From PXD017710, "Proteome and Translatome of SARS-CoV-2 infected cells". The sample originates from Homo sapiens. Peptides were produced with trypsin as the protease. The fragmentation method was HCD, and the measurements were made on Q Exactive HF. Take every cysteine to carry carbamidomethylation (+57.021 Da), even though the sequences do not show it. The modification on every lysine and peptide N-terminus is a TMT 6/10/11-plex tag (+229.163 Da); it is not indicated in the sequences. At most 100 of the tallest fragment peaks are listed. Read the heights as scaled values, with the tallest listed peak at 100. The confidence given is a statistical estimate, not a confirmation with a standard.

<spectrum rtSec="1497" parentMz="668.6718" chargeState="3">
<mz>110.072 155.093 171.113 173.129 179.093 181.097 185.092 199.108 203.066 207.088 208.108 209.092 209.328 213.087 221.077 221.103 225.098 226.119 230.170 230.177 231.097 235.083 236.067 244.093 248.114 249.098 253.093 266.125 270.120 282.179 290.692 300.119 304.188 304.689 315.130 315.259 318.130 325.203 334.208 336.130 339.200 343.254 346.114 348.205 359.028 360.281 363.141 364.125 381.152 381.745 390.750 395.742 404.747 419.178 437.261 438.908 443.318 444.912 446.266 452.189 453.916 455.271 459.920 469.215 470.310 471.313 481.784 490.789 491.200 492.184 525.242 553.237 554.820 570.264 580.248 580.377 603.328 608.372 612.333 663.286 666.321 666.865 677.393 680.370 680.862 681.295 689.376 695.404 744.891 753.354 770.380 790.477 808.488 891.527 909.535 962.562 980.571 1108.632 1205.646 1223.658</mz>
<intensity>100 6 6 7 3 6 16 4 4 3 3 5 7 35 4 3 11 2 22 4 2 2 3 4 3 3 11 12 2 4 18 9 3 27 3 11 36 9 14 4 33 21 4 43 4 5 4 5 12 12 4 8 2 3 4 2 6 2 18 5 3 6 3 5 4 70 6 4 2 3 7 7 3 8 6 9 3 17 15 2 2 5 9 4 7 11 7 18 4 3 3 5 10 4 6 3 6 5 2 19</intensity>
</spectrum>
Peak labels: 221.077 = y2+ +DS, 318.130 = y3+ +P, 419.178 = y4+ +T, 343.254 = b1+ +I, 471.313 = b2+ +Q, 608.372 = b3+ +H, 304.689 = b3++, 695.404 = b4+ +S, 348.205 = b4++, 808.488 = b5+ +I, 404.747 = b5++, 909.535 = b6+ +T, 455.271 = b6++, 980.571 = b7+ +A, 490.789 = b7++, 1108.632 = b8+ +Q, 554.820 = b8++, 1223.658 = b9+ +D, 612.333 = b9++, 680.862 = b10++ +H, 744.891 = b11++ +Q, 203.066 = y2-H2O+, 300.119 = y3-H2O+, 677.393 = b4-H2O+, 339.200 = b4-H2O++, 790.477 = b5-H2O+, 395.742 = b5-H2O++, 891.527 = b6-H2O+, 446.266 = b6-H2O++, 962.562 = b7-H2O+, 481.784 = b7-H2O++, 1205.646 = b9-H2O+, 603.328 = b9-H2O++, 315.259 = a1+, 443.318 = a2+, 580.377 = a3+, 171.113 = internal PT-CO, 181.097 = internal PT-H2O, 185.092 = internal PD-CO, 199.108 = internal PT, 207.088 = internal HS-H2O, 213.087 = internal PD, 225.098 = internal HS, 226.119 = internal QP, 244.093 = internal QD, 253.093 = internal DH, 266.125 = internal QH, 315.130 = internal AQD, 381.152 = internal QDH, 452.189 = internal AQDH, 110.072 = imm(H), 230.170 = cleaved tag
Ranking:
1. IQHSITAQDHQPTPDS (prob. 99%)
Share of listed intensity explained: 75%
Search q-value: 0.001
Protein match: Nuclear transport factor 2 (NUTF2, P61970)
Neutral mass: 2002.994 Da
Residues whose order the peaks leave open: D15-S16